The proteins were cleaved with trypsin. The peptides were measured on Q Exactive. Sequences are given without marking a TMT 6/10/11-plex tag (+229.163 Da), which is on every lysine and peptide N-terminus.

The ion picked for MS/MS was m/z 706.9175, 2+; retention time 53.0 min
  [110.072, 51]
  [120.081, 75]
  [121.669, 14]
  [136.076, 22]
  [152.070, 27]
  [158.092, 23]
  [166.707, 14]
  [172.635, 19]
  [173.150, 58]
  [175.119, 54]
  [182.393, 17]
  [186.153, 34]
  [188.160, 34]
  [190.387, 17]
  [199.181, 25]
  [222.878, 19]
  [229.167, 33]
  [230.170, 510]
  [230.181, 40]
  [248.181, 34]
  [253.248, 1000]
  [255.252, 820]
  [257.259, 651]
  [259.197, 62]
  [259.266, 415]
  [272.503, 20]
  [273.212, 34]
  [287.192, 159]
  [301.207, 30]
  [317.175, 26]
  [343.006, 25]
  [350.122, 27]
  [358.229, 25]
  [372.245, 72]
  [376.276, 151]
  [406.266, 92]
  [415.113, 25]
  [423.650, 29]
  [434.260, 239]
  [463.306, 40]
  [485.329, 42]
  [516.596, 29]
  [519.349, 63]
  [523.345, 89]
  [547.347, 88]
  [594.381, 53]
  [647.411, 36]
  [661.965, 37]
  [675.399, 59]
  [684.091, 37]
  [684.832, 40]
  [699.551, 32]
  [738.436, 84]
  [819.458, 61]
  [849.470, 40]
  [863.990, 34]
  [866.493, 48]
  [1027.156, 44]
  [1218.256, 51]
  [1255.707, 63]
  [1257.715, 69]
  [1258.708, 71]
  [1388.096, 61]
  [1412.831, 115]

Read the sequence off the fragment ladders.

The precursor m/z of 706.9175 at charge 2+ translates to a neutral mass of 1411.820 Da.

y ladder as read from the C-terminus, with water plus a proton (19.018) as the base:
y1 376.276: +357.258 = K(+229.16)
y2 523.345: +147.069 = F
y3 594.381: +71.036 = A
y5 738.436: +144.055 = possibly G + S
y6 866.493: +128.057 = Q
From: last y ion; to: whole peptide (MH+); difference: 546.33 = an unresolved gap

Here is the b series, read from the N-terminus and starting from a proton (1.007):
b1 287.192: +286.185 = G with the terminal +229.16
b2 434.260: +147.068 = F
b3 547.347: +113.087 = L/I
b4 675.399: +128.052 = Q
b6 819.458: +144.059 = possibly G + S
Mass difference, last b ion to MH+ minus H2O: 575.36 = an unresolved gap

Combined: GFLQ<144.059>AFK. These steps give only the mass of each gap. Each L may be isoleucine.

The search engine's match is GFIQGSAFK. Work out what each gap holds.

144.059 Da is GS, whose residues add up to 144.053.
Calculated mass 1411.823 Da; observed 1411.820 Da.

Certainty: 99%
Peak labels:
m/z 120.08: imm. F
m/z 230.17: whole tag
m/z 259.20: a1
m/z 287.19: b1
m/z 376.28: y1
m/z 406.27: a2
m/z 434.26: b2
m/z 519.35: a3
m/z 523.35: y2
m/z 547.35: b3
m/z 594.38: y3
m/z 647.41: a4
m/z 675.40: b4
m/z 738.44: y5
m/z 819.46: b6
m/z 849.47: y6-NH3
m/z 866.49: y6
m/z 1412.83: parent